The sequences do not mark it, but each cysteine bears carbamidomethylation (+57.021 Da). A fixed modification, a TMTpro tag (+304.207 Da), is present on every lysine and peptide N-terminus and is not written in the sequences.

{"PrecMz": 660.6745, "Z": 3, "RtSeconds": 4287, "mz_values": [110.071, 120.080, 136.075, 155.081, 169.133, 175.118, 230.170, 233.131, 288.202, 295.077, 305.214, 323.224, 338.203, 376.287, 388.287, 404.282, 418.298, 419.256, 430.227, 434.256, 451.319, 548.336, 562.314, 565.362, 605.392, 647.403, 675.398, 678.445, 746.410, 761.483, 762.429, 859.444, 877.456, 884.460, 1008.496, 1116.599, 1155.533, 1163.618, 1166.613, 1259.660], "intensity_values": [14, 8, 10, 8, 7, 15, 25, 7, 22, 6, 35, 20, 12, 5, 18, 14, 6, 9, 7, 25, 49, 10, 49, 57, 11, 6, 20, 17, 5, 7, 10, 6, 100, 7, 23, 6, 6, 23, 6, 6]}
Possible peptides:
1. EQLSDMM[+15.9949]M[+15.9949]INK | 0.95
Modified residues: oxidation on M7 and oxidation on M8 | Formula: C70[13C]14H144N16[15N]4O27S3 | Theoretical neutral mass: 1979.0023 Da | Intensity explained: 61% | Organism: Mus musculus | Neutral mass: 1979.002 Da | Order not fixed by the main ion series: none
Fragment annotation: 295.077 = internal M[+15.9949]M[+15.9949], 305.214 = whole tag, 434.256 = b1, 451.319 = y1, 548.336 = y2-NH3, 562.314 = b2, 565.362 = y2, 647.403 = a3, 675.398 = b3, 678.445 = y3, 761.483 = y4-CH4SO, 762.429 = b4, 859.444 = b5-H2O, 877.456 = b5, 1008.496 = b6, 1155.533 = b7

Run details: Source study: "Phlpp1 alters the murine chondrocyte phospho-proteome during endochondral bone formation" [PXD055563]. Sample from Mus musculus. Sample conditions: material: chondrocytes; extract: total protein (unenriched); fraction: 12. Digestion: trypsin. Spectrometer: Orbitrap Fusion Lumos.